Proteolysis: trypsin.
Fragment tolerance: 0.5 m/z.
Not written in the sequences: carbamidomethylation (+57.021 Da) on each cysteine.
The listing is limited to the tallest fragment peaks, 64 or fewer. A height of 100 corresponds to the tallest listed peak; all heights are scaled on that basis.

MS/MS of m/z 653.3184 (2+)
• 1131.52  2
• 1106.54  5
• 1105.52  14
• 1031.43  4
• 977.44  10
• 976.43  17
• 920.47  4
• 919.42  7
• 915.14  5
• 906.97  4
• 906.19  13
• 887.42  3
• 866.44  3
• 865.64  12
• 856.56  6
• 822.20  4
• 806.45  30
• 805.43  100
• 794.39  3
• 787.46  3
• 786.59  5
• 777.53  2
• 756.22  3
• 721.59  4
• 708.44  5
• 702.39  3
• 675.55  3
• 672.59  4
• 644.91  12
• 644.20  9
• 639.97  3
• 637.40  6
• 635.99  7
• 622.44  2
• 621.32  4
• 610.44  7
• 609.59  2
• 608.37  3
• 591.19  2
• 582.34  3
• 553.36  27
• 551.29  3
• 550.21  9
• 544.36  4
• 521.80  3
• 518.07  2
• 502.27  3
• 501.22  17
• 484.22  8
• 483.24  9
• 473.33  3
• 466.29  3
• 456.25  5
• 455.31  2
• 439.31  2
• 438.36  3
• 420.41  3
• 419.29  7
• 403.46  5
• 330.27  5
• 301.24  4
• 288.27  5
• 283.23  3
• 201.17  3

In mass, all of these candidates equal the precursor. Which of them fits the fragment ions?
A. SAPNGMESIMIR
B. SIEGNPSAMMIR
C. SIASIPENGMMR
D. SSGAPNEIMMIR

Candidate B.

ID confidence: near certain
Explained peaks: b2+ at 201.17, y2+ at 288.27, b3+ at 330.27, y3+ at 419.29, y3+ isotope at 420.41, a5+ at 473.33, b5-H2O+ at 483.24, b5+ at 501.22, b5+ isotope at 502.27, y4+ at 550.21, y4+ isotope at 551.29, y10++ at 553.36, y5+ at 621.32, precursor-H2O++ at 644.20, y6+ at 708.44, y7+ at 805.43, y7+ isotope at 806.45, b9+ at 887.42, y8+ at 919.42, y8+ isotope at 920.47, y9+ at 976.43, y9+ isotope at 977.44, y10+ at 1105.52, y10+ isotope at 1106.54, b11+ at 1131.52